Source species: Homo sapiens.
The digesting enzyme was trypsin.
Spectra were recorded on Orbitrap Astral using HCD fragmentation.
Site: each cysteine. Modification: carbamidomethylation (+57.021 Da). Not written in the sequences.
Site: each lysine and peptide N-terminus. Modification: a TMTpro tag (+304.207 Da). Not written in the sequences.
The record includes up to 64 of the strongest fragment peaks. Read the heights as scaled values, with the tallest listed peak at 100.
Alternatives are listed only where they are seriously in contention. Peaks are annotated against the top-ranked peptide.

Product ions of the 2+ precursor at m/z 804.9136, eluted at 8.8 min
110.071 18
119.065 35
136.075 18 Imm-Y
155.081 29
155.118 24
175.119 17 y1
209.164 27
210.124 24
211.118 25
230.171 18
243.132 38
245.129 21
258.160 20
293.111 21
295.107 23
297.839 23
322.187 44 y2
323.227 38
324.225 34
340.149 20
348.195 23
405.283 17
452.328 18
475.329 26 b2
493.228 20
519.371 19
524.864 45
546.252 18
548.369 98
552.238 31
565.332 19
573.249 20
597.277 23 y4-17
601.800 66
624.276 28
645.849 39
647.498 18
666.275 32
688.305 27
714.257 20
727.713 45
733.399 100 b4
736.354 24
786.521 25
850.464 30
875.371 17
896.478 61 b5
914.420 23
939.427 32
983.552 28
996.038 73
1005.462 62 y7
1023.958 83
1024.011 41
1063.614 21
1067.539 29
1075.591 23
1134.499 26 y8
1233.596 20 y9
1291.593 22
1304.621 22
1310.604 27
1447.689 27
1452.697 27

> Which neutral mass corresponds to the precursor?
That works out to 1607.813 Da: (m/z − 1.00728) × 2.

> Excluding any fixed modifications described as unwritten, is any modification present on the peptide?
No.

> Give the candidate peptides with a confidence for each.
AVEEYVYEFR, 99%

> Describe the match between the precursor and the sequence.
The calculated m/z is 804.9151, so the error is -1.8 ppm.

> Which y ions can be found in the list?
y1, y2, y7, y8 and y9.